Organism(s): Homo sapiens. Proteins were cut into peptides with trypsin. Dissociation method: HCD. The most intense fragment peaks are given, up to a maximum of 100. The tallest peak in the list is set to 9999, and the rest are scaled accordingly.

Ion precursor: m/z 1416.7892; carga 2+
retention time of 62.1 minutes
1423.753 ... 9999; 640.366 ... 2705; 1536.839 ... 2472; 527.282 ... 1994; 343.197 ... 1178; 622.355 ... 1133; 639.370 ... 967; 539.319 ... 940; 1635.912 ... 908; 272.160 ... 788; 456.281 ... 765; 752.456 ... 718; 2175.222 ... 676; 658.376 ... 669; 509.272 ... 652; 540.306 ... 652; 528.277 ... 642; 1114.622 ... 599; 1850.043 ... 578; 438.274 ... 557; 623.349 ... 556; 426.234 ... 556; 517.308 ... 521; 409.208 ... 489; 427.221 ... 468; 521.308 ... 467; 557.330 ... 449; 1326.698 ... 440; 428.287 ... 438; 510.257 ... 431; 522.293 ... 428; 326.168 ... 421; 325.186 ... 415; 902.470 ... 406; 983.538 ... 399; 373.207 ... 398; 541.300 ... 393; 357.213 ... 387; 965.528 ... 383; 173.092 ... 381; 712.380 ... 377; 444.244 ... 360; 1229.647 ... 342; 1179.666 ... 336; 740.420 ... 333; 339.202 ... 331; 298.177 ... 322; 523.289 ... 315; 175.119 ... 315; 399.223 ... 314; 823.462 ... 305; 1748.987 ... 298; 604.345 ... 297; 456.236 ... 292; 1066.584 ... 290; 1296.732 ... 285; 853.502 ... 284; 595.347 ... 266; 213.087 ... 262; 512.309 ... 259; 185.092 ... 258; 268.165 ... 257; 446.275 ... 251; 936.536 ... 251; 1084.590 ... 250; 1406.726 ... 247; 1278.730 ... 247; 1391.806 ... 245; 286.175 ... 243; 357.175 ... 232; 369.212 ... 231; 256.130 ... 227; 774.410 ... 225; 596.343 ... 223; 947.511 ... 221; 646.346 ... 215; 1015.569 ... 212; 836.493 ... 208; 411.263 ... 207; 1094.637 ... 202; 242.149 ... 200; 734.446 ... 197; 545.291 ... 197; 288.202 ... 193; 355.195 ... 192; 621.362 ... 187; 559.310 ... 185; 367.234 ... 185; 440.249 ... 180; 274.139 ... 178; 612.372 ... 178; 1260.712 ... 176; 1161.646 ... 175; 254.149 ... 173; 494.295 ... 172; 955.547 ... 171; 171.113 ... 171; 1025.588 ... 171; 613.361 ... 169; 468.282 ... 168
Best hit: TAVALTTPDITLVLPPDVIQQEASALR (very high, 99%)
Calculated monoisotopic mass: 2831.5644 Da
Backbone bonds with an ion: 21 of 26
Measured neutral mass: 2831.564 Da
Order not shown by the fragments: T1-A2, P8-I10, V18-I19, S24-A25
What each peak is: 171.113: internal AV; 173.092: b2; 175.119: y1; 185.092: internal PD-CO; 213.087: internal PD; 242.149: internal IQ; 254.149: b3-H2O; 268.165: internal ALT-H2O; 272.160: b3; 286.175: internal ALT; 288.202: y2; 325.186: b4-H2O; 326.168: internal PDI; 343.197: b4; 409.208: internal PPDV; 427.221: internal TPDI; 428.287: a5; 438.274: b5-H2O; 446.275: y4; 456.281: b5; 517.308: y5; 522.293: internal PPDVI; 539.319: b6-H2O; 540.306: internal PDITL; 557.330: b6; 639.370: internal PDITLV; 640.366: b7-H2O; 646.346: y6; 658.376: b7; 712.380: y13++; 774.410: y7; 902.470: y8; 955.547: a10; 965.528: b10-H2O; 983.538: b10; 1066.584: b11-H2O; 1084.590: b11; 1114.622: y10; 1179.666: b12-H2O; 1229.647: y11; 1278.730: b13-H2O; 1296.732: b13; 1326.698: y12; 1391.806: b14-H2O; 1406.726: y13-NH3; 1423.753: y13; 1536.839: y14; 1635.912: y15; 1748.987: y16; 1850.043: y17; 2175.222: y20